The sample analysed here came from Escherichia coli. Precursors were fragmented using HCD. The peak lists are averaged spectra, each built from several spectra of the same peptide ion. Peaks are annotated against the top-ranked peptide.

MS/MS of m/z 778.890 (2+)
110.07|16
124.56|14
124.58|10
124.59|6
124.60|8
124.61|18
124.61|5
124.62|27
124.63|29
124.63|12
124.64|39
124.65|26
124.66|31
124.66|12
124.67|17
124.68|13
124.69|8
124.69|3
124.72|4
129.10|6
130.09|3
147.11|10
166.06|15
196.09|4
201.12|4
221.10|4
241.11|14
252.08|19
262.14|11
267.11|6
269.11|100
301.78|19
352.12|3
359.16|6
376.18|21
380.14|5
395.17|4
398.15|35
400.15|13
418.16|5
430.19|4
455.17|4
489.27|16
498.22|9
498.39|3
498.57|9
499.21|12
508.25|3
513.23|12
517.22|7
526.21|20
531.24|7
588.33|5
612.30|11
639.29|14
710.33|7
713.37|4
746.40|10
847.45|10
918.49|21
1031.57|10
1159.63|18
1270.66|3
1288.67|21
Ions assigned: 110.07 (H immonium), 129.10 (y1-H2O), 130.09 (y1-NH3), 147.11 (y1), 201.12 (int. TV), 241.11 (a2), 262.14 (y2), 267.11 (int. HE), 269.11 (b2), 359.16 (y3-NH3), 376.18 (y3), 380.14 (b3-H2O), 395.17 (int. HEGA), 398.15 (b3), 455.17 (b4), 489.27 (y4), 498.22 (a5), 526.21 (b5), 588.33 (y5), 639.29 (b6), 710.33 (b7), 713.37 (y14²⁺), 746.40 (y7), 847.45 (y8), 918.49 (y9), 1031.57 (y10), 1159.63 (y12), 1270.66 (y13-H2O), 1288.67 (y13)
Rank 1: MHEGAIATGTVINDK
Confidence: very high
Formula: C65H109N19O23S
Monoisotopic mass: 1555.7664 Da
Share of listed intensity explained: 49%
Backbone bonds with an ion: 13 of 14
Residues whose order the peaks leave open: G9-T10